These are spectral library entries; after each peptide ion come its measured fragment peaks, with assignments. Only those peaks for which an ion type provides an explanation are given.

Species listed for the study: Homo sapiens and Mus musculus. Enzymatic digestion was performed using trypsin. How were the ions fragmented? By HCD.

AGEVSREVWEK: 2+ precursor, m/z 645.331
129.065 18 b2
129.102 53 y1-H2O
130.086 45 y1-NH3
147.113 90 y1
159.091 42 imm. W
230.113 3 a3
258.107 32 b3
258.144 44 y2-H2O
276.155 40 y2
316.128 5 internal-WE
365.180 4 b7²⁺
445.204 3 y3-NH3
462.234 29 y3
507.754 9 b9²⁺
516.776 13 y8²⁺
561.301 7 y4
572.278 8 b10²⁺
581.298 9 y9²⁺
600.311 6 b6
609.808 18 y10²⁺
636.323 20 prec-H2O²⁺
690.343 3 y5
729.352 28 b7
811.390 4 b8-NH3
828.421 85 b8
846.443 6 y6
915.460 11 y7-H2O
916.451 11 y7-NH3
933.479 29 y7
986.504 29 a9
1014.497 96 b9
1032.545 16 y8
1115.544 22 a10
1143.542 100 b10
1218.606 4 y10
Conf.: 0.90

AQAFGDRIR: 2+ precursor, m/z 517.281
112.087 6 imm. R-NH3
120.081 17 imm. F
172.108 7 a2
175.119 54 y1
183.076 40 b2-NH3
200.103 100 b2
254.114 5 b3-NH3
271.140 37 b3
288.203 13 y2
382.213 12 y6²⁺
391.161 5 internal-AFGD
417.734 19 y7²⁺
427.278 7 y3-NH3
444.305 30 y3
473.250 17 y8-NH3²⁺
481.762 30 y8²⁺
508.276 15 prec-H2O²⁺
508.768 15 prec-NH3²⁺
598.339 6 y5-H2O
599.326 36 y5-NH3
616.352 8 y5
746.387 58 y6-NH3
763.419 17 y6
816.445 25 y7-H2O
817.432 95 y7-NH3
834.457 32 y7
859.446 14 b8
Conf.: 0.99

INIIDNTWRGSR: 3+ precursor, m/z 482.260
175.118 12 y1
200.139 24 a2
211.108 14 b2-NH3
228.134 52 b2
319.173 6 y3
341.220 5 b3
438.725 58 y7²⁺
496.238 51 y8²⁺
552.781 90 y9²⁺
609.323 91 y10²⁺
657.833 30 y11-NH3²⁺
666.346 100 y11²⁺
859.417 5 y7-NH3
Conf.: 0.99

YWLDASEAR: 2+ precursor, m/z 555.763
131.082 4 internal-AS-CO
136.075 54 imm. Y
158.093 3 y1-NH3
159.076 4 internal-AS
159.092 14 imm. W
175.119 19 y1
246.155 13 y2
322.154 35 a2
350.150 30 b2
462.229 5 y4
533.267 29 y5
648.294 49 y6
761.378 100 y7
947.454 13 y8
Conf.: 0.99